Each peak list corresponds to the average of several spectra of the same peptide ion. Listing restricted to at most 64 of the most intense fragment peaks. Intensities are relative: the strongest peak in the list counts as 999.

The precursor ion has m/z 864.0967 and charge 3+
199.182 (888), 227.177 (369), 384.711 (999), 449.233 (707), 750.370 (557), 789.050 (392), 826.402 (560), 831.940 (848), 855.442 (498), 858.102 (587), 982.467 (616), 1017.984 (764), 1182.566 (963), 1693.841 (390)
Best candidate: ILDTLATYHEQHRDEPGPGRER (confidence 60%)
Peaks accounted for: 384.711 -> y7^2, 1182.566 -> y20^2, 199.182 -> a2, 1017.984 -> y17^2, 449.233 -> y8^2, 982.467 -> y16^2, 858.102 -> precursor-18^3, 826.402 -> y21^3, 750.370 -> y19^3, 1693.841 -> b14, 227.177 -> b2

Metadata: Taxon: Escherichia coli. Ion dissociation was performed by HCD.